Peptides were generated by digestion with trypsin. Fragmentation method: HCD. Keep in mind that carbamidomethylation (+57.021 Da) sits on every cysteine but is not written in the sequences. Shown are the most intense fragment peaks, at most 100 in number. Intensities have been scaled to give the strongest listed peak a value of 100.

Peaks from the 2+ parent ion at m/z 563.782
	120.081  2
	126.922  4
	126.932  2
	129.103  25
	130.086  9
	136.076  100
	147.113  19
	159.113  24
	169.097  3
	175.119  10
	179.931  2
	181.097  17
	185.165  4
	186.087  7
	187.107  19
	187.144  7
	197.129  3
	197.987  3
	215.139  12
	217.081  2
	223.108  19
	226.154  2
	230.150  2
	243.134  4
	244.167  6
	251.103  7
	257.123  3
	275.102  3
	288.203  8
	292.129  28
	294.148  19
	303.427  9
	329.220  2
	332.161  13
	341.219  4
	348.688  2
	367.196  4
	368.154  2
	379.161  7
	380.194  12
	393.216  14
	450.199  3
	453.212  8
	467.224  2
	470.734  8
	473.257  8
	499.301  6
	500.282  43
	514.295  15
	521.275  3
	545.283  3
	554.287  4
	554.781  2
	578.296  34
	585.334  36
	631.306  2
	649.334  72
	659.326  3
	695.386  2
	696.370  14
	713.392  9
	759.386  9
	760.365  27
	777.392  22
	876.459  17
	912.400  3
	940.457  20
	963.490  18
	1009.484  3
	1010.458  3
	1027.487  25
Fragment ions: y1+ at 147.113, y2+ at 294.148, y3+ at 393.216, y4+ at 521.275, y5+ at 578.296, y6+ at 649.334, y7+ at 777.392, y8+ at 940.457, y8++ at 470.734, y9+ at 1027.487, b2+ at 187.107, y1-H2O+ at 129.103, y1-NH3+ at 130.086, y2-CH4SO+ at 230.150, y3-CH4SO+ at 329.220, y5-CH4SO+ at 514.295, y6-CH4SO+ at 585.334, y7-CH4SO+ at 713.392, y7-NH3+ at 760.365, y8-CH4SO+ at 876.459, y9-CH4SO+ at 963.490, y9-H2O+ at 1009.484, y9-NH3+ at 1010.458, b2-H2O+ at 169.097, b3-H2O+ at 332.161, a2+ at 159.113, precursor-H2O++ at 554.781, internal GQ at 186.087, internal SY-CO at 223.108, internal SY at 251.103, internal QAG at 257.123, internal YQ at 292.129, internal SYQ at 379.161, internal SYQA at 450.199, Y immonium at 136.076
Peptide matches:
- VSYQAGQVM[Oxidation]K [99%]
Mods: oxidation on M9 | Elemental formula: C48H79N13O16S | Monoisotopic mass: 1125.5488 Da | Neutral mass: 1125.549 Da | Order not shown by the fragments: none